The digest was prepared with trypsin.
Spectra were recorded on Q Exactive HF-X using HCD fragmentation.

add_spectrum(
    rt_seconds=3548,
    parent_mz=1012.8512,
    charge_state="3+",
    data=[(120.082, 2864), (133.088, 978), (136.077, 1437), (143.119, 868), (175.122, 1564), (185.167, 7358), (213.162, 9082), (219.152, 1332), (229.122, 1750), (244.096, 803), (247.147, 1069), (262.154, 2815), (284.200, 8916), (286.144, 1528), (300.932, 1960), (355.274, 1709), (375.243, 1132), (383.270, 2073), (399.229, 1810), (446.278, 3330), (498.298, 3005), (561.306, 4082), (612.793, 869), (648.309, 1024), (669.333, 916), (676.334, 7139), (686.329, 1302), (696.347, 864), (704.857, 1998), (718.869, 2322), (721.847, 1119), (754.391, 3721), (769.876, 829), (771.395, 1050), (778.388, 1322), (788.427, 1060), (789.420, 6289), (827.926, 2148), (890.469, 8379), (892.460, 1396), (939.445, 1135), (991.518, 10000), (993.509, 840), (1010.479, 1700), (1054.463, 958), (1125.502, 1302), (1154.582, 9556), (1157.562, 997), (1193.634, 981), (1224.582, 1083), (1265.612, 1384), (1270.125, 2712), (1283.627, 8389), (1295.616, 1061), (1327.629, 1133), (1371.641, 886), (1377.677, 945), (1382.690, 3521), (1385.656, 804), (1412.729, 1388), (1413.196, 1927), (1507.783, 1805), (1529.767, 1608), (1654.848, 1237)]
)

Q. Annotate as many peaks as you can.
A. 120.082 -> F immonium; 136.077 -> Y immonium; 175.122 -> y1; 185.167 -> a2; 213.162 -> b2; 219.152 -> int(FV-28); 229.122 -> int(VE); 244.096 -> int(NE); 247.147 -> int(FV); 262.154 -> y2; 284.200 -> b3; 286.144 -> int(AVD); 355.274 -> a4; 375.243 -> y3; 383.270 -> b4; 399.229 -> int(LAVD); 446.278 -> y4; 498.298 -> b5; 561.306 -> y5; 676.334 -> y6; 718.869 -> b13(2+); 754.391 -> b14(2+); 789.420 -> y7; 827.926 -> b15(2+); 890.469 -> y8; 991.518 -> y9; 1154.582 -> y10; 1265.612 -> y11-18; 1270.125 -> y22(2+); 1283.627 -> y11; 1327.629 -> y23(2+); 1382.690 -> y12; 1507.783 -> b14; 1529.767 -> y13; 1654.848 -> b15

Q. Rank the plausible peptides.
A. VLAVDPVYHAQNEAFVEYTTLDDALSR - 99%

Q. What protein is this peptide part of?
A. D-2-hydroxyacid dehydrogenase (KII88_04750, A0AB35FYS9, Leuconostoc gelidum), residues 171 to 197; number of other genes with the same peptide: 2.

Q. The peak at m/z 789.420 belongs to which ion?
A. The signal at m/z 789.420 corresponds to y7, namely the last 7 residues (LDDALSR), charge 1+.

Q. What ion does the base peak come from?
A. The identity of the m/z 991.518 peak is y9: the last 9 residues (TTLDDALSR), charge 1+.

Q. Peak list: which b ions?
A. b2, b3, b4, b5, b13, b14 and b15.